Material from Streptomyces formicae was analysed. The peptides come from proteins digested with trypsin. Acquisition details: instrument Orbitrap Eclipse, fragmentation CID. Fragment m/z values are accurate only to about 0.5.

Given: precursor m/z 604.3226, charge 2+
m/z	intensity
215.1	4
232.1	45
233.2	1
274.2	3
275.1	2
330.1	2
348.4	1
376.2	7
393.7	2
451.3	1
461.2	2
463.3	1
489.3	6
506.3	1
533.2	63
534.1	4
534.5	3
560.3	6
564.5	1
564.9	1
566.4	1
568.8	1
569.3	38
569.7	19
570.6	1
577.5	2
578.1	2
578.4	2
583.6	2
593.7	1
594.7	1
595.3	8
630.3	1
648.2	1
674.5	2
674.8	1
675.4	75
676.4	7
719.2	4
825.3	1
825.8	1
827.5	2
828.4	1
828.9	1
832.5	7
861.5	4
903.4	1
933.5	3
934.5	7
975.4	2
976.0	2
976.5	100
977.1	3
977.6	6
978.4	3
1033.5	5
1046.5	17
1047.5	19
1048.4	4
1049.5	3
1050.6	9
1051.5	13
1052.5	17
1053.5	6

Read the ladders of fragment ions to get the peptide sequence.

The precursor ion at m/z 604.3226 carries charge 2+, so its neutral mass is 1206.631 Da.

y series, C-terminal end first, starting from the mass of water plus a proton (19.018):
y2 232.1: +213.1 = maybe G + R, or N + V; order not shown
y4 533.2: +301.1 = maybe D + W; order not shown
y(n) 719.2: +186.0 = maybe W, or A + D, or E + G, or S + V; order not shown
y(n) 832.5: +113.3 = L/I
Delta (MH+ - last y): 375.1 = A with the terminal +304.21

b series, reading in from the N-terminus, initial value a proton (1.007):
b1 376.2: +375.2 = A with the terminal +304.21
b2 489.3: +113.1 = L/I
b3 560.3: +71.0 = A
b4 675.4: +115.1 = D
b5 861.5: +186.1 = W
b6 976.5: +115.0 = D
b7 1033.5: +57.0 = G
The last b ion falls 156.1 short of MH+ minus water, which corresponds to R

Sequence matched: [TMTpro]-ALADWDGR (theoretical mass 1206.632 Da). The masses do not tell L from I, so that choice is not read from the ladders.

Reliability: high
Annotation: y2-NH3 = 215.1 | y2 = 232.1 | b1 = 376.2 | b2 = 489.3 | y4 = 533.2 | y4 M+1 = 534.1 | b3 = 560.3 | precursor-H2O(2+) = 595.3 | b4 = 675.4 | b4 M+1 = 676.4 | y6 = 719.2 | y7 = 832.5 | b5 = 861.5 | b6 = 976.5 | b7 = 1033.5